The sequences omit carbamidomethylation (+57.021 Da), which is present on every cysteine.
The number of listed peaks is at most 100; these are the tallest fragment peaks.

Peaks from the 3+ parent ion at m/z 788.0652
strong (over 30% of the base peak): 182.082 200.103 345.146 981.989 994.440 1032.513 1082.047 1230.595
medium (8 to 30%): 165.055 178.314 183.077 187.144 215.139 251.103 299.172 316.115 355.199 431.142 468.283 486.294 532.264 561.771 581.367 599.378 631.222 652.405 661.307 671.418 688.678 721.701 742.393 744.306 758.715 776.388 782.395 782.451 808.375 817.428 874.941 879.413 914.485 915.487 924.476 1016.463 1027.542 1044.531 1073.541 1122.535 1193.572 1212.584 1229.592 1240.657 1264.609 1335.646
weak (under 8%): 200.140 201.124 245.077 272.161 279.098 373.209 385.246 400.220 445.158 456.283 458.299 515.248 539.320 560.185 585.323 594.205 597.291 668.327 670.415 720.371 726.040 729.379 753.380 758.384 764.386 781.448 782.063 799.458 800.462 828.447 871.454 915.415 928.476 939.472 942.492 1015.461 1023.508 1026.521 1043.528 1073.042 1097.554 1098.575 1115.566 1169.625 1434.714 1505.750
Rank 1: AQVTDVDKAVAAAKDAFENGRW
Assignment confidence: 0.99
Modifications: none
Error: +1.0 ppm
Intensity explained: 56%
Bonds covered: 18 of 21
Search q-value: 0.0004
Precursor neutral mass: 2361.174 Da
Order taken from the database: N19-W22
Assignments: b_2-NH3 at 183.077, b_2 at 200.103, internal KA at 200.140, internal VT at 201.124, b_3 at 299.172, b_4 at 400.220, b_5 at 515.248, y_4 at 532.264, y_9^2 at 561.771, y_10^2 at 597.291, y_5 at 661.307, y_12^2 at 668.327, y_19^3 at 688.678, y_20^3 at 721.701, b_15^2 at 742.393, y_14^2 at 753.380, y_21^3 at 764.386, parent-H2O^3 at 782.063, parent-NH3^3 at 782.395, y_6 at 808.375, y_15^2 at 817.428, y_16^2 at 874.941, y_7 at 879.413, y_17^2 at 924.476, b_9 at 928.476, y_18^2 at 981.989, y_8 at 994.440, y_19-H2O^2 at 1023.508, b_10 at 1027.542, y_19^2 at 1032.513, y_20-H2O^2 at 1073.042, y_20-NH3^2 at 1073.541, y_20^2 at 1082.047, b_11 at 1098.575, y_9 at 1122.535, b_12 at 1169.625, y_10 at 1193.572, b_13 at 1240.657, y_11 at 1264.609, y_12 at 1335.646, y_13 at 1434.714, y_14 at 1505.750

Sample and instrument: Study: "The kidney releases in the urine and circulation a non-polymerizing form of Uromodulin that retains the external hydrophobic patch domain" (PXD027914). Derived from Homo sapiens. Enzyme used for proteolysis: chymotrypsin. Precursors were fragmented using HCD.